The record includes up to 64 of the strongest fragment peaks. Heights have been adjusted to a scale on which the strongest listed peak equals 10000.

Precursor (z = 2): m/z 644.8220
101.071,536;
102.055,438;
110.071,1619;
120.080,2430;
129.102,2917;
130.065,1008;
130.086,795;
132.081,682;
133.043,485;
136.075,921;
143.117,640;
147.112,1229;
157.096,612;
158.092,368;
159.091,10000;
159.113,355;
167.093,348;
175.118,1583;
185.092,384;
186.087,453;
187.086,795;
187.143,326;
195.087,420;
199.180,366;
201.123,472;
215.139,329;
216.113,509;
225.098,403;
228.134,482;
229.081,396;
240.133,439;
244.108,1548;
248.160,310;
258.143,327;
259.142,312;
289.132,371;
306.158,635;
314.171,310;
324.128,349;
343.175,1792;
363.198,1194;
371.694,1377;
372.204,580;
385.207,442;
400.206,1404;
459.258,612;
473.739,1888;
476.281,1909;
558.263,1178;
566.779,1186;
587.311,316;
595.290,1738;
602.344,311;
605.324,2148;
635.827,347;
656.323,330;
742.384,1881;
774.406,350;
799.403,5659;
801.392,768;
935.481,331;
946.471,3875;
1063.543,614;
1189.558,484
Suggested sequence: VGWFGHELSTR 99%
PTMs: none
Formula: C59H85N17O16
Theoretical neutral mass: 1287.6360 Da
Matched intensity: 75%
Bonds covered: 9 of 10
Protein match: Kynureninase (KYNU, Q16719)
Location: 303-313
Protein's organism: Homo sapiens
Measured neutral mass: 1287.629 Da
Residues the ladder does not order: S9-T10
Peak identities: 102.055 = immonium E; 110.071 = immonium H; 120.080 = immonium F; 129.102 = a2; 157.096 = b2; 158.092 = y1-NH3; 159.091 = immonium W; 167.093 = GH-CO internal; 175.118 = y1; 195.087 = GH internal; 201.123 = LS internal; 216.113 = GW-CO internal; 244.108 = GW internal; 259.142 = y2-NH3; 324.128 = GHE internal; 343.175 = b3; 363.198 = y3; 371.694 = y6++; 400.206 = y7++; 459.258 = y4-NH3; 473.739 = y8++; 476.281 = y4; 558.263 = y9-NH3++; 566.779 = y9++; 587.311 = y5-H2O; 595.290 = y10++; 605.324 = y5; 742.384 = y6; 799.403 = y7; 946.471 = y8

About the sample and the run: Sample species: Homo sapiens. Conditions of this sample: run type: fraction series; strain: MHCC97H; material: cells; health: hepatocellular carcinoma; method: Q Exactive, data-dependent LC-MS/MS. Acquired with HCD fragmentation.